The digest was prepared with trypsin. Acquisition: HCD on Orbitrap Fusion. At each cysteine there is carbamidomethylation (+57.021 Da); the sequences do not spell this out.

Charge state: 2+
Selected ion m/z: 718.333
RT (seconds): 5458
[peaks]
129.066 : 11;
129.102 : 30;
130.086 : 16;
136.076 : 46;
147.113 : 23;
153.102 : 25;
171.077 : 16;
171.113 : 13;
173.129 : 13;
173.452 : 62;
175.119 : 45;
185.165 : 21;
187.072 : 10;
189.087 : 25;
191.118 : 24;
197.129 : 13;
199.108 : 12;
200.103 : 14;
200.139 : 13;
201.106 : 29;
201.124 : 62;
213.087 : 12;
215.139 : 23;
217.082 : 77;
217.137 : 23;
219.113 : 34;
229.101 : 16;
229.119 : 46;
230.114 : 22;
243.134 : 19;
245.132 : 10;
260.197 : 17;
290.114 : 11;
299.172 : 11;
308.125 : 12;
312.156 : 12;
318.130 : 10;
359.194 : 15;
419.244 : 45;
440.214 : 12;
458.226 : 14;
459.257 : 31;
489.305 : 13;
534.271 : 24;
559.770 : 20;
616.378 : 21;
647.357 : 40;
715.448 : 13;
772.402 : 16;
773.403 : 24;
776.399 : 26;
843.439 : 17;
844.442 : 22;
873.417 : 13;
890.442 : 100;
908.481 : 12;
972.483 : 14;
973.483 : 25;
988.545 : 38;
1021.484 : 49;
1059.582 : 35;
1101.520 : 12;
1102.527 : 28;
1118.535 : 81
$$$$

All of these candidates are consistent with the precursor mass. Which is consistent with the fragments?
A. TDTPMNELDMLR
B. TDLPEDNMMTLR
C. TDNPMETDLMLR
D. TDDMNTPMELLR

A, namely TDTPMNELDMLR. Matched b and y ions stand at 11 for A, 2 for B, 4 for C and 2 for D.

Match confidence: very strong, 99%
What each peak is:
y1 175.119
a2 189.087
b2 217.082
b3 318.130
y3 419.244
y4 534.271
y9 2+ 559.770
y5 647.357
y6 776.399
y7-NH3 873.417
y7 890.442
y8 1021.484
y9 1118.535